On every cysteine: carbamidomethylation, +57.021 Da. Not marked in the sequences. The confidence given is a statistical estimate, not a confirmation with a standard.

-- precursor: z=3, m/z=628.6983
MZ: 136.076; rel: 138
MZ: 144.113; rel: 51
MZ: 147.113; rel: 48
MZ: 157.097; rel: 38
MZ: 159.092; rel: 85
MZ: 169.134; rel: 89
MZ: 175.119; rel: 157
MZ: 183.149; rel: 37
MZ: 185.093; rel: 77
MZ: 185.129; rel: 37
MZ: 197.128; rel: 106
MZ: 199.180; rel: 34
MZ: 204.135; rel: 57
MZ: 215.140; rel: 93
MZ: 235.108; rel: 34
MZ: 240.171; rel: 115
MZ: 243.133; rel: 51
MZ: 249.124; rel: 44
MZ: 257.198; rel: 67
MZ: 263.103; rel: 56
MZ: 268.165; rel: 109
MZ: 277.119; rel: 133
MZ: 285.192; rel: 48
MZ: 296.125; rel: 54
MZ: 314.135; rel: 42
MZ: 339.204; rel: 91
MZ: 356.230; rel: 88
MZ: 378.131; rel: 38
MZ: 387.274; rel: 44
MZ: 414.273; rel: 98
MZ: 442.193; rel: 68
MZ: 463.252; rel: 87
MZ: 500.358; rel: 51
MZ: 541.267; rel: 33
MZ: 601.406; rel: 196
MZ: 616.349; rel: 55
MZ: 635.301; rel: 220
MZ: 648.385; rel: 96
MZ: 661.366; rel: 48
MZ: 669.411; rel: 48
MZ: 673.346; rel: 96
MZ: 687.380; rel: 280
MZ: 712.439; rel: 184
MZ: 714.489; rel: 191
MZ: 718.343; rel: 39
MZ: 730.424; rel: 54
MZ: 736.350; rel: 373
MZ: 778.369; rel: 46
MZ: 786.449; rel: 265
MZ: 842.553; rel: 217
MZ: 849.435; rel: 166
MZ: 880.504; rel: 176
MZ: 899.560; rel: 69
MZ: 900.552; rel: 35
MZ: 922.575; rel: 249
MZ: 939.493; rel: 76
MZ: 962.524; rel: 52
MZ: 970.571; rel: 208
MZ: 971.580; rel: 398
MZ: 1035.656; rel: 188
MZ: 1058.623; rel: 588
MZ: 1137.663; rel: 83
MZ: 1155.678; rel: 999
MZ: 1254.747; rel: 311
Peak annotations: 147.113 is y(1); 204.135 is y(2); 463.252 is y(5); 635.301 is y(7); 712.439 is b(7); 718.343 is y(8)-H2O; 736.350 is y(8); 849.435 is y(9); 922.575 is b(9); 962.524 is y(10); 1035.656 is b(10)
Interpretation: KLANLTAPLLITGDTGTGK [very strong]
Modifications: none; Mass error: +0.2 ppm; Backbone bonds with an ion: 8 of 18

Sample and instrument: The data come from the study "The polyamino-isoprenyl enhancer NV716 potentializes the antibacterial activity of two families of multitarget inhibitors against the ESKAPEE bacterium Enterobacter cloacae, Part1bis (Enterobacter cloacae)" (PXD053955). This one is from Enterobacter cloacae. Recorded for this sample: strain: ATCC 23355; material: cell lysate; extract: streptavidin enrichment of click-labelled proteins. Digestion of the proteins employed trypsin. Spectra from Q Exactive Plus. Processing: isotope clusters collapsed and converted to charge 1; other peaks left as measured.